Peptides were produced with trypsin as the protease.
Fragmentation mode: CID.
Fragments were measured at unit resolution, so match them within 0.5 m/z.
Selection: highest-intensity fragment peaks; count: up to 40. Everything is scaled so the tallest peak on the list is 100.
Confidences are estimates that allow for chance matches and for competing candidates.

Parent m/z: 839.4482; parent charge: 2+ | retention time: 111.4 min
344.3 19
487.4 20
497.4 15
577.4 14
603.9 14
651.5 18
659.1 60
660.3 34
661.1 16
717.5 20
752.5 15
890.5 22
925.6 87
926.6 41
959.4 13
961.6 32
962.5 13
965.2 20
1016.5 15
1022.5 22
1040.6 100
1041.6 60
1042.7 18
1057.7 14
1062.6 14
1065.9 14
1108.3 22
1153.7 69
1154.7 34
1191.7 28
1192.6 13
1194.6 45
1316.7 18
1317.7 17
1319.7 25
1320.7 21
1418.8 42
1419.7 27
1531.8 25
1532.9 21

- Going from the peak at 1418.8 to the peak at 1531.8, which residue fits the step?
  The distance between the peaks is 113.0, which fits the residue mass of leucine or isoleucine (L/I), 113.1.

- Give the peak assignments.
  487.4 [y4]; 717.5 [y6]; 925.6 [y8]; 1040.6 [y9]; 1153.7 [y10]; 577.4 [y10 2+]; 1316.7 [y11]; 659.1 [y11 2+]; 890.5 [b7]; 961.6 [b8]; 1062.6 [b9]; 1191.7 [b10]; 1319.7 [b11]; 1418.8 [b12]; 1531.8 [b13]; 1022.5 [y9-H2O]; 344.3 [b3-H2O]; 497.4 [a4]; 926.6 [y8 iso1]; 962.5 [b8 iso1]; 1041.6 [y9 iso1]; 1154.7 [y10 iso1]; 1192.6 [b10 iso1]; 1317.7 [y11 iso1]; 1320.7 [b11 iso1]; 1419.7 [b12 iso1]; 1532.9 [b13 iso1]

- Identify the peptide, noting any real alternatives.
  LTFYLDHATEQVLK [very high, 99%]

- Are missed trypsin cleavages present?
  No, none.

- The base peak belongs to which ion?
  Identity of m/z 1040.6: y9 - the last 9 residues (DHATEQVLK), charge 1+.